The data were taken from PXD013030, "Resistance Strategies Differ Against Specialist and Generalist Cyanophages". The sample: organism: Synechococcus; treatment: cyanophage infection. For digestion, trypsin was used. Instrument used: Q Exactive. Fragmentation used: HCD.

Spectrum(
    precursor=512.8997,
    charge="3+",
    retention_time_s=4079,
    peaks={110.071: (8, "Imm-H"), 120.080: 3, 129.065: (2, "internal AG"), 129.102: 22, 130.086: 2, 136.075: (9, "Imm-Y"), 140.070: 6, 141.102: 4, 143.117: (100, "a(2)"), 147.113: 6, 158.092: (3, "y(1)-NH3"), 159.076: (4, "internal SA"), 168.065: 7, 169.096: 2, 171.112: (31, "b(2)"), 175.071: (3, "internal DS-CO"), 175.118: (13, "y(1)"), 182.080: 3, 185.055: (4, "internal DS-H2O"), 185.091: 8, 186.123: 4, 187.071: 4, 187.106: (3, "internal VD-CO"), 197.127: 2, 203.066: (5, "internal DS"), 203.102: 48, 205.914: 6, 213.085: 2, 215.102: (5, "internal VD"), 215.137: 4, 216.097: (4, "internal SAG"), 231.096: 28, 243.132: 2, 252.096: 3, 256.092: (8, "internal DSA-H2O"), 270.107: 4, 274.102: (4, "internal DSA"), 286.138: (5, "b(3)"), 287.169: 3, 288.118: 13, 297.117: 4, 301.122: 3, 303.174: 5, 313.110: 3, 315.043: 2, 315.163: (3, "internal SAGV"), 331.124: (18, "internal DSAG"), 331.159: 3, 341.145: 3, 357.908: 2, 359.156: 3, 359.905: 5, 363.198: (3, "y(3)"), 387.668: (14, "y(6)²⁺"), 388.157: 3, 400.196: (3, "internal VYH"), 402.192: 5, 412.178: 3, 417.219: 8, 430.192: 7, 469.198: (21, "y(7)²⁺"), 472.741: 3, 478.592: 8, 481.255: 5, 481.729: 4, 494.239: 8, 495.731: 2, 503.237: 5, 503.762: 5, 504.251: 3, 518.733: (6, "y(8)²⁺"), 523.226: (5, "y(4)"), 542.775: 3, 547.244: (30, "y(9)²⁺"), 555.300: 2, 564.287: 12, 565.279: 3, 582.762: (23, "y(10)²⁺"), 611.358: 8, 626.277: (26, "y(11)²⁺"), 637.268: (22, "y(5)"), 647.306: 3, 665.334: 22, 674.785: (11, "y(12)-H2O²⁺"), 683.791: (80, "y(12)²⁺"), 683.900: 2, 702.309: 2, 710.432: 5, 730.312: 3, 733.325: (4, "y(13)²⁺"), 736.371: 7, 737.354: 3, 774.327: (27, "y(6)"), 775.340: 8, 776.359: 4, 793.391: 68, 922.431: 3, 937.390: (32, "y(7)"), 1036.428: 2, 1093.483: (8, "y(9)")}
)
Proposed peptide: AVDSAGVYHNC[Carbamidomethyl]STR (high, 99%)
Modifications: carbamidomethylation on C11; Elemental formula: C62H97N21O23S; Calculated mass: 1535.6787 Da; Precursor mass error: -0.9 ppm; Residues the ladder does not order: S12-T13